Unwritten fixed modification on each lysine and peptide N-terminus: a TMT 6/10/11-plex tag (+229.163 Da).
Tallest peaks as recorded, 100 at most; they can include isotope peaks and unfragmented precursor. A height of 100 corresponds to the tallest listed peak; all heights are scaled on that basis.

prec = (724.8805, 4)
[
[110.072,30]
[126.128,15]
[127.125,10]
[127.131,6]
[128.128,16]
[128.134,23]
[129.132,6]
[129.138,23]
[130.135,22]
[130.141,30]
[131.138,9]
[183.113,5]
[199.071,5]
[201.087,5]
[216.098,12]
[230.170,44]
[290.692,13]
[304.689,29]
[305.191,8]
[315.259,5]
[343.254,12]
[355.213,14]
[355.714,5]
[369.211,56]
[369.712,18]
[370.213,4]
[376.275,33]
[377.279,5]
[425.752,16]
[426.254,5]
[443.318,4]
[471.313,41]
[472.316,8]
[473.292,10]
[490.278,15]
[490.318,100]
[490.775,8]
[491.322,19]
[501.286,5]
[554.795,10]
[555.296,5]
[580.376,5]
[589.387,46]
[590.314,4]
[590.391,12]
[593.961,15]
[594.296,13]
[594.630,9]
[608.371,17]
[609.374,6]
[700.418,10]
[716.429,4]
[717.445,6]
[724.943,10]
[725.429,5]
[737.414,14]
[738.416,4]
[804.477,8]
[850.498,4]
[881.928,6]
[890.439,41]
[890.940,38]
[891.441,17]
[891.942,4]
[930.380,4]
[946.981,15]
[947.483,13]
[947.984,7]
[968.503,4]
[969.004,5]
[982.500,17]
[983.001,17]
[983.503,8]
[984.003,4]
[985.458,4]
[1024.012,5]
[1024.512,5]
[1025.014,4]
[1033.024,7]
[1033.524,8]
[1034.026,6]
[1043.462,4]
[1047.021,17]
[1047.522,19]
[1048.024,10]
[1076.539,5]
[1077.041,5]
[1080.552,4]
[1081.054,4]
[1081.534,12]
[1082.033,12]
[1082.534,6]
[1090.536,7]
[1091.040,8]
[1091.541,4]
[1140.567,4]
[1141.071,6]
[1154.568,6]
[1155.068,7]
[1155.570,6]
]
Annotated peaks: 110.07 -> immonium H, 126.13 -> reporter ion, 127.13 -> reporter ion, 127.13 -> reporter ion, 128.13 -> reporter ion, 128.13 -> reporter ion, 129.13 -> reporter ion, 129.14 -> reporter ion, 130.14 -> reporter ion, 130.14 -> reporter ion, 131.14 -> reporter ion, 201.09 -> int EA, 216.10 -> int SQ, 230.17 -> tag ion, 304.69 -> b3++, 305.19 -> b3++ isotope, 315.26 -> a1, 343.25 -> b1, 369.21 -> b4++, 369.71 -> b4++ isotope, 370.21 -> b4++ 2nd isotope, 376.28 -> y1, 377.28 -> y1 isotope, 425.75 -> b5++, 426.25 -> b5++ isotope, 443.32 -> a2, 471.31 -> b2, 472.32 -> b2 isotope, 473.29 -> y2-NH3, 490.28 -> b6++, 490.32 -> y2, 490.78 -> b6++ isotope, 491.32 -> y2 isotope, 554.80 -> b7++, 555.30 -> b7++ isotope, 580.38 -> a3, 589.39 -> y3, 590.31 -> b8++, 590.39 -> y3 isotope, 593.96 -> b13+++, 594.30 -> b13+++ isotope, 594.63 -> b13+++ 2nd isotope, 608.37 -> b3, 609.37 -> b3 isotope, 700.42 -> y4-NH3, 717.45 -> y4, 737.41 -> b4, 738.42 -> b4 isotope, 804.48 -> y5, 850.50 -> b5, 881.93 -> b13-NH3++, 890.44 -> b13++, 890.94 -> b13++ isotope, 891.44 -> b13++ 2nd isotope, 891.94 -> b13++ 3rd isotope, 946.98 -> b14++, 947.48 -> b14++ isotope, 947.98 -> b14++ 2nd isotope, 982.50 -> b15++, 983.00 -> b15++ isotope, 983.50 -> b15++ 2nd isotope, 984.00 -> b15++ 3rd isotope, 1024.01 -> y16++, 1024.51 -> y16++ isotope, 1025.01 -> y16++ 2nd isotope, 1047.02 -> b16++, 1047.52 -> b16++ isotope, 1048.02 -> b16++ 2nd isotope, 1080.55 -> y17++, 1081.05 -> y17++ isotope, 1081.53 -> b17-H2O++, 1082.03 -> b17-H2O++ isotope, 1082.53 -> b17-H2O++ 2nd isotope, 1090.54 -> b17++, 1091.04 -> b17++ isotope, 1091.54 -> b17++ 2nd isotope, 1154.57 -> b18++, 1155.07 -> b18++ isotope, 1155.57 -> b18++ 2nd isotope
Proposed sequence: LQHELEEAEERADIAESQVNK
Confidence: 0.50
Other candidates: IQHELEEAEERADIAESQVNK - 0.50
Measured neutral mass: 2895.493 Da

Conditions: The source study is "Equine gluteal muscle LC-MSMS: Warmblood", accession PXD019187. Taxon: Equus caballus. Conditions of this sample: strain: Warmblood; material: gluteus medius muscle; mixed groups: myofibrillar myopathy and control horses in one TMT10 set; extract: RIPA buffer protein extract, tryptic peptides. Digestion of the proteins employed trypsin. Analysis was carried out on Q Exactive HF.